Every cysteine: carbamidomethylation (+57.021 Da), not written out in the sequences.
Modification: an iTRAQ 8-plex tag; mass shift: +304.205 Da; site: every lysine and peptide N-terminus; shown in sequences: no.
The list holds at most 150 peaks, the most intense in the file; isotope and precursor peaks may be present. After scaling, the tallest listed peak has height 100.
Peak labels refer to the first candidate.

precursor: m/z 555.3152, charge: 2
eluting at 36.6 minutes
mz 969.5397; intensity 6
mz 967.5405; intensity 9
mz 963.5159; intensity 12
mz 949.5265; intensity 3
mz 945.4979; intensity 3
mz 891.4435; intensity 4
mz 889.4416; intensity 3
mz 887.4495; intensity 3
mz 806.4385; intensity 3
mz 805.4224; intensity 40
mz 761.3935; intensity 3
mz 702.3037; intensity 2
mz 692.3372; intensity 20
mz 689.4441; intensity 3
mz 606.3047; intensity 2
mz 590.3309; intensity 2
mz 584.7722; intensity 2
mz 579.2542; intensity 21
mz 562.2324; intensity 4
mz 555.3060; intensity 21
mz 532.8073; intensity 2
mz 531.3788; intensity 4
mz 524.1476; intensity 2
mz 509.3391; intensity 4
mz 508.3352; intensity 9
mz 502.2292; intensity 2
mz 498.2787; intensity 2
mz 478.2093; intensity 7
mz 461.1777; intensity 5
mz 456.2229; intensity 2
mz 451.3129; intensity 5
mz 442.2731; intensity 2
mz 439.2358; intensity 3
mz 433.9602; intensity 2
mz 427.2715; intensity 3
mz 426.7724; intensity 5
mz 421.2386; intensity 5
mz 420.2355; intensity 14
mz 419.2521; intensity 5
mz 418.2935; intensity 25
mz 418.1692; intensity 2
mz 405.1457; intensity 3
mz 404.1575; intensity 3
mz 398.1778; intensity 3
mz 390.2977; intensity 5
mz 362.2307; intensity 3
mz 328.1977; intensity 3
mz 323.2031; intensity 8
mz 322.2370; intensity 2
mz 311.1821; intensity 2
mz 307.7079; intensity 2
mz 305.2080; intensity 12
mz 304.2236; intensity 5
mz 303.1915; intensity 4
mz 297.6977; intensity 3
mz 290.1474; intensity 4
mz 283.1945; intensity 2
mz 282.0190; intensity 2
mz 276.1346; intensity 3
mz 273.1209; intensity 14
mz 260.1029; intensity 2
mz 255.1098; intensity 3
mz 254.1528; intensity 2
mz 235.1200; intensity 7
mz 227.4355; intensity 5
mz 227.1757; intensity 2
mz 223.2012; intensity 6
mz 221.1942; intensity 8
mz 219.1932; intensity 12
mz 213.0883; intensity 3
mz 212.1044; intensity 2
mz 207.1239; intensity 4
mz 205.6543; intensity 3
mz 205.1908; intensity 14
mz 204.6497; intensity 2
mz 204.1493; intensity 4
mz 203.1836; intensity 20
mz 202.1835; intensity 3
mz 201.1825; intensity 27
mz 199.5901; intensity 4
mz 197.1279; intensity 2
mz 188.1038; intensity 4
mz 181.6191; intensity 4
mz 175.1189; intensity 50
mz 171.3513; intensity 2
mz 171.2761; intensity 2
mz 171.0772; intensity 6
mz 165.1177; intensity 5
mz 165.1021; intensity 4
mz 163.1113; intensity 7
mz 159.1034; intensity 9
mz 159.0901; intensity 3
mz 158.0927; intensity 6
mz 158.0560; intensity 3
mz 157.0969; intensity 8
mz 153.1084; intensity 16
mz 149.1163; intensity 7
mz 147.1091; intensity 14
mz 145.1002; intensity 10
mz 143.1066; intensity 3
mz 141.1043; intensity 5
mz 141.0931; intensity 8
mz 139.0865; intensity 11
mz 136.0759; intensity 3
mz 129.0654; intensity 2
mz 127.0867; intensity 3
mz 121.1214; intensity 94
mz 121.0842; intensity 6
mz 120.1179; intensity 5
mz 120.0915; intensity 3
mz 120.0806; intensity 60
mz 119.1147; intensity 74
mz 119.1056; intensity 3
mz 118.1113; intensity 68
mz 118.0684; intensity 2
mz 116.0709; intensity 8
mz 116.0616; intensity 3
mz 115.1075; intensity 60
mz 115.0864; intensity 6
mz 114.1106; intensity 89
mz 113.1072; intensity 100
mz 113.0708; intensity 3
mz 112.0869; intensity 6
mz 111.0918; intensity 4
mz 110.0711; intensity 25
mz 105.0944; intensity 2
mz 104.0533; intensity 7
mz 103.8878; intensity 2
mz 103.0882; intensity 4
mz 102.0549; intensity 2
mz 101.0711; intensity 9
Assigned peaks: tag reporter 113.1072 | tag reporter 121.1214 | tag reporter 114.1106 | tag reporter 119.1147 | tag reporter 118.1113 | tag reporter 115.1075 | y1 175.1189 | b1 418.2935 | y5 579.2542 | y6 692.3372 | y2-NH3 273.1209 | imm M 104.0533 | y4 478.2093 | y1-NH3 158.0927 | imm R-NH3 112.0869 | a1 390.2977 | tag reporter 120.1179 | y4-NH3 461.1777 | y5-NH3 562.2324 | b2 531.3788 | y2 290.1474 | tag reporter 119.1056 | y3-NH3 404.1575 | b4 689.4441 | int. TGMD 405.1457
Call: LITGMDR
Confidence: secure
Competing matches: n/a
Chemical formula: C40[13C]7H84N13[15N]O14S | Precursor mass error: -5.3 ppm | Intensity explained: 51% | Bond coverage: 6 of 6 | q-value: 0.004 | Order not shown by the fragments: none

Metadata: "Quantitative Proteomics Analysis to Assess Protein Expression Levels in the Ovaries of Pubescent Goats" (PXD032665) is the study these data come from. Biological source: Capra hircus. Ovarian proteins extracted, trypsin digested, iTRAQ labelled and pooled; Easy-nLC 1200 C18 nano-LC (60 min gradient) coupled to Orbitrap Exploris 480, nano-ESI positive, data-dependent acquisition with HCD. Sample conditions: strain: Anhui white goat; material: ovary; itraq mix: prepubertal and pubertal ovaries. For digestion, trypsin was used.